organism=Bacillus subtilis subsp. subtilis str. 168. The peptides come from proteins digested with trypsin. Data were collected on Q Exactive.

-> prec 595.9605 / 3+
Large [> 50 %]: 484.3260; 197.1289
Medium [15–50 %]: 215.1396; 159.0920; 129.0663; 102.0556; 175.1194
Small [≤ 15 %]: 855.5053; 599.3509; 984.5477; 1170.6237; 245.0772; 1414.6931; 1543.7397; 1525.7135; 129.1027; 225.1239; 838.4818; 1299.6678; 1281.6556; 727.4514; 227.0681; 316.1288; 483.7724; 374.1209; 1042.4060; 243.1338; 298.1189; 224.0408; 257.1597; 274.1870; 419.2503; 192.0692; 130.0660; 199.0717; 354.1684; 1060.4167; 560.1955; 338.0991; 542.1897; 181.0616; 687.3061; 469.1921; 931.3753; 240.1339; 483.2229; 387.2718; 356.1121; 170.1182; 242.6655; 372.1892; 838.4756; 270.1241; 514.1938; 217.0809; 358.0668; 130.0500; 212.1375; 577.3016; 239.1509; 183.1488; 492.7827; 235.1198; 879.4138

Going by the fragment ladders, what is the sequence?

The precursor m/z of 595.9605 at charge 3+ translates to a neutral mass of 1784.860 Da.

y series, read from the C-terminus, starting from water plus a proton (19.018):
y1 175.1194: +156.1016 = R
y2 274.1870: +99.0676 = V
y3 387.2718: +113.0848 = L/I
y4 484.3260: +97.0542 = P
y5 599.3509: +115.0249 = D
y6 727.4514: +128.1005 = K
y7 855.5053: +128.0539 = Q
y8 984.5477: +129.0424 = E
y9 1170.6237: +186.0760 = W
y10 1299.6678: +129.0441 = E
y11 1414.6931: +115.0253 = possibly D
y12 1543.7397: +129.0466 = E
Delta (MH+ - last y): 242.13 = a gap that may be E + L/I, or K + N (this step gives no order)

Reading from the N-terminal end, the b series starts at a proton (1.007):
b2 243.1338: +242.1265 = a gap that may be E + L/I, or K + N (this step gives no order)
b? 931.3753: +688.2415 = residues not identified by this step

Reading, N- to C-terminus: [242.1265 Da]E[115.0253 Da]EWEQKDPLVR (unresolved stretches are given as masses). Each L may be isoleucine.

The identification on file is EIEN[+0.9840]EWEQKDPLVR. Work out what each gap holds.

242.1265: EI, 242.127 by calculation
115.0253: N[+0.9840], 115.027 by calculation
The peptide's calculated mass is 1784.858 Da.

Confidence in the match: 0.99
Identified fragments:
y1 175.12
y2 274.19
y3 387.27
y4 484.33
y4 2+ 242.67
y5 599.35
y6 727.45
y7 855.51
y8 984.55
y8 2+ 492.78
y9 1170.62
y10 1299.67
y11 1414.69
y12 1543.74
b2 243.13
b7 931.38
y2-NH3 257.16
y7-NH3 838.48
y7-H2O 2+ 419.25
y8-H2O 2+ 483.77
y9-NH3 2+ 577.30
y10-H2O 1281.66
y12-H2O 1525.71
b2-H2O 225.12
b3-H2O 354.17
b4-H2O 469.19
b8-NH3 1042.41
a1 102.06
a2 215.14
int(EN[+0.9840]-CO) 217.08
int(EN[+0.9840]-H2O) 227.07
int(EN[+0.9840]) 245.08
int(EW-H2O) 298.12
int(EW) 316.13
int(EN[+0.9840]E-H2O) 356.11
int(QKD) 372.19
int(EN[+0.9840]E) 374.12
int(EN[+0.9840]EW) 560.20
immonium W 159.09